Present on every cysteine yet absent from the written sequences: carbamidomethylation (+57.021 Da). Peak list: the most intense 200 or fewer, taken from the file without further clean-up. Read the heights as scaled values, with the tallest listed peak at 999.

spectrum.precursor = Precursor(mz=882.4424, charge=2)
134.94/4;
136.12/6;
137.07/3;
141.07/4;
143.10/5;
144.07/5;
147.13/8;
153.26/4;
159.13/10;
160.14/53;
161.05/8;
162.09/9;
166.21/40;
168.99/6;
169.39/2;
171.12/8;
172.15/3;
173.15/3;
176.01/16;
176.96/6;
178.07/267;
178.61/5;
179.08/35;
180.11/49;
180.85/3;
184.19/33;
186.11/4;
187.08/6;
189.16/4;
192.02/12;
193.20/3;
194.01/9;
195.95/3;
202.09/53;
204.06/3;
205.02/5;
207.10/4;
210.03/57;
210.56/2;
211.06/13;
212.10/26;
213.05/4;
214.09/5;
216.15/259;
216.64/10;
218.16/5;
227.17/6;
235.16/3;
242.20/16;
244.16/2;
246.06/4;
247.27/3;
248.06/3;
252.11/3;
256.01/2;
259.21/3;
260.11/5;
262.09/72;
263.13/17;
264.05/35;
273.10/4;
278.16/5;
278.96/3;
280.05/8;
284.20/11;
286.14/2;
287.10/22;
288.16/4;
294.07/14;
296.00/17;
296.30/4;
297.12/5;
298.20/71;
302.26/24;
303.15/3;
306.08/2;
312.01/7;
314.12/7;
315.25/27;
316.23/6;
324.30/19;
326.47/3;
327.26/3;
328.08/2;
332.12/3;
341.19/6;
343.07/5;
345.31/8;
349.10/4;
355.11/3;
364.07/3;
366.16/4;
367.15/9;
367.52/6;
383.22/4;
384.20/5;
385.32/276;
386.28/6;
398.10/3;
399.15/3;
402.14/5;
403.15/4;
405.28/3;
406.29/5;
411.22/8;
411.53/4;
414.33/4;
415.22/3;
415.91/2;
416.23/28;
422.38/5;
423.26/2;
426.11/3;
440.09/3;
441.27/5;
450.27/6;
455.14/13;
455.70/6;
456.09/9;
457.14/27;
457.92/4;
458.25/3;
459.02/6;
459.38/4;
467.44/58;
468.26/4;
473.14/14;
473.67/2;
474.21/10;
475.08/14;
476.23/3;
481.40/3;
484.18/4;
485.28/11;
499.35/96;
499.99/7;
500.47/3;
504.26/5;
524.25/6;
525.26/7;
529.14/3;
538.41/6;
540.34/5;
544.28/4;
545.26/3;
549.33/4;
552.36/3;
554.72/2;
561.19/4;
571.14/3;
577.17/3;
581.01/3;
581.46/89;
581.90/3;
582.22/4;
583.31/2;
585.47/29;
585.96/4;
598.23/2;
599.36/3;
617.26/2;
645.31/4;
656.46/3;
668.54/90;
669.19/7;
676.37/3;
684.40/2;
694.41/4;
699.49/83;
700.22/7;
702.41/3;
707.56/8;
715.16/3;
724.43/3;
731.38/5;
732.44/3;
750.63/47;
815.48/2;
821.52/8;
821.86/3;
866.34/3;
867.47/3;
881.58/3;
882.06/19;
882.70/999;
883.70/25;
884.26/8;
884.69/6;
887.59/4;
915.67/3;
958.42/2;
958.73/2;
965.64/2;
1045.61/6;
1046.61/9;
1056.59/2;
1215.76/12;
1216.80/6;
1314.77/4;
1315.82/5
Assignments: 147.13 = y1; 315.25 = y3; 485.28 = y5; 1045.61 = y10; 1215.76 = y12; 159.13 = b2; 287.10 = b3; 450.27 = b4; 298.20 = y3-NH3; 467.44 = y5-H2O; 136.12 = imm(Y); 468.26 = y5-H2O iso1; 1216.80 = y12 iso1
Putative peptide: TGQYVGLSANQCAVPAK
Match confidence: 0.50
Measured neutral mass: 1762.870 Da

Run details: Protein cleavage by trypsin. The data were collected using HCD fragmentation. Fragment masses are of low resolution, good to about 0.5 m/z.